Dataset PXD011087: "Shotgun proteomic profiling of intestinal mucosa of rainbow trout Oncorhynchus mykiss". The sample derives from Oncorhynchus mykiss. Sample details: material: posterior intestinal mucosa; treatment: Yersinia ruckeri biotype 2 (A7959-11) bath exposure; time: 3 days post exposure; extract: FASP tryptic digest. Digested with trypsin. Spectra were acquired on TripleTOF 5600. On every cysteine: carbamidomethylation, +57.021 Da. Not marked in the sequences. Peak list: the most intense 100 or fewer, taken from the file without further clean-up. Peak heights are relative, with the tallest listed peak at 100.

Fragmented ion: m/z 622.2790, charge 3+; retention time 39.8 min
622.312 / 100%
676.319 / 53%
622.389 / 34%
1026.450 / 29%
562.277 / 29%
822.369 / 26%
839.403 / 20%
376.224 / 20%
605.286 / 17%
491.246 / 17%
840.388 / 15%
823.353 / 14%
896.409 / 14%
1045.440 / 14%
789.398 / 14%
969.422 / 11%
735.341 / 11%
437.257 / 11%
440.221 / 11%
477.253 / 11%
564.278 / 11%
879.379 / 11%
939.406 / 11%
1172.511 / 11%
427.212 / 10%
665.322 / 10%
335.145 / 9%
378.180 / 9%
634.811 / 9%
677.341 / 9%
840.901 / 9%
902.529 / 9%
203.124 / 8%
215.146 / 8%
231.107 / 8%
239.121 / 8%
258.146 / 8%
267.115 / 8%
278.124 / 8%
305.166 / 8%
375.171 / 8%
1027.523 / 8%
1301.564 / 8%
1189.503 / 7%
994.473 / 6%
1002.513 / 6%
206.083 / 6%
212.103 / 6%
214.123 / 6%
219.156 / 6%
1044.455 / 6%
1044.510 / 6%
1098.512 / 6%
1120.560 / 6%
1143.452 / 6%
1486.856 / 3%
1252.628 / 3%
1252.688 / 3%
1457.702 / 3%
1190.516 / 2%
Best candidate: SPELHEEFGYNADTQK
Posterior probability: 0.99
Alternative assignments: none
Modified residues: none
Explained intensity: 38%
Backbone bonds with an ion: 10 of 15
Residues the ladder does not order: S1-L4, T14-K16
Interpreted peaks: 676.319 = y6 | 1026.450 = b9 | 562.277 = y5 | 822.369 = b7 | 839.403 = y7 | 376.224 = y3 | 491.246 = y4 | 896.409 = y8 | 969.422 = b8 | 564.278 = b5 | 879.379 = y8-NH3 | 1172.511 = y10 | 427.212 = b4 | 258.146 = y2-NH3 | 1301.564 = y11 | 1189.503 = b10 | 1190.516 = b10 M+1